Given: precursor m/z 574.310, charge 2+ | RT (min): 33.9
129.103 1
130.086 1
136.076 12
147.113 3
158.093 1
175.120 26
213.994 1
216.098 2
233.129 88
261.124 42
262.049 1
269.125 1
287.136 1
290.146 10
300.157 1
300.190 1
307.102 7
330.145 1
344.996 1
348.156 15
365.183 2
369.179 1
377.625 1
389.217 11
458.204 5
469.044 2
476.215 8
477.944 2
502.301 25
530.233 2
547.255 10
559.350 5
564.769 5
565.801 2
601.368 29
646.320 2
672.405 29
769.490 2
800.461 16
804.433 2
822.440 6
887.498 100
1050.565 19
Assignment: PYSQAVLVDR (confident)
Chemical formula: C51H82N14O16
Protein: 2-iminobutanoate/2-iminopropanoate deaminase (RIDA, P52758)
Neutral mass: 1146.605 Da
Residues the ladder does not order: none
Identified fragments: 175.120 is y1, 290.146 is y2, 389.217 is y3, 502.301 is y4, 601.368 is y5, 672.405 is y6, 800.461 is y7, 887.498 is y8, 1050.565 is y9, 261.124 is b2, 348.156 is b3, 476.215 is b4, 547.255 is b5, 646.320 is b6, 158.093 is y1-NH3, 330.145 is b3-H2O, 458.204 is b4-H2O, 233.129 is a2, 565.801 is precursor-NH3²⁺, 216.098 is int(SQ), 269.125 is int(SQA-H2O), 287.136 is int(SQA), 136.076 is immonium Y

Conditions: The analysed material came from Homo sapiens. The peptide ions were fragmented by HCD.